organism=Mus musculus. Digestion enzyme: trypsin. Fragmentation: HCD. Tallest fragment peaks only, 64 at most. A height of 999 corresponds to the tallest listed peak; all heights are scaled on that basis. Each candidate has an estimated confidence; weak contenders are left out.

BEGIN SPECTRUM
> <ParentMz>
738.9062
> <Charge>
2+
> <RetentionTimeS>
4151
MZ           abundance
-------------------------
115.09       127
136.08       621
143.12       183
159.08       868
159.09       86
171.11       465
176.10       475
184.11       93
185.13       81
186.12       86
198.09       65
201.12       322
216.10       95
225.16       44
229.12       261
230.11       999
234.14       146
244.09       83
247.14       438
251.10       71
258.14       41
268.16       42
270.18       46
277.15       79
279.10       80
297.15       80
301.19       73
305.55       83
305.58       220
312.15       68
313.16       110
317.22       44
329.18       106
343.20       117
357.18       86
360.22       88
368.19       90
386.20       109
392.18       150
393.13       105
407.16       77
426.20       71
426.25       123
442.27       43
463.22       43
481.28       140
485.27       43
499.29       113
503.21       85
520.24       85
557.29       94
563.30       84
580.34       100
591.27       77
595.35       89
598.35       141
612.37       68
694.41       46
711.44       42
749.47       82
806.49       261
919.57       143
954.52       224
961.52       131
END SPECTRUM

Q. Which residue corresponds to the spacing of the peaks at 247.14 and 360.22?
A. The separation is 113.08, consistent with leucine or isoleucine (L/I) at residue mass 113.08.

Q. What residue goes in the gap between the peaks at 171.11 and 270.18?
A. The gap comes to 99.07. The residue that fits is valine (V), residue mass 99.07.

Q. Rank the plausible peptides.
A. VAVNTLLQDYLAR(cit), probability 90%

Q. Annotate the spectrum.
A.
136.08 → immonium Y
143.12 → a2
159.08 → y1-17
171.11 → b2
176.10 → y1
185.13 → int LA
198.09 → int NT-18
216.10 → int NT
230.11 → y2-17
244.09 → int QD
247.14 → y2
251.10 → int DY-28
270.18 → b3
277.15 → int YL
279.10 → int DY
329.18 → int NTL
343.20 → y3-17
357.18 → int LQD
360.22 → y3
386.20 → int AVNT
392.18 → int DYL
407.16 → int QDY
442.27 → int NTLL
463.22 → int DYLA
485.27 → b5
520.24 → int LQDY
580.34 → b6-18
598.35 → b6
694.41 → b7-17
711.44 → b7
954.52 → b9

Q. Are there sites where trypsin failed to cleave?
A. The peptide contains none.

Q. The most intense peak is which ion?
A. Assignment for m/z 230.11: y2-17, i.e. the last 2 residues (AR), charge 1+ after loss of ammonia.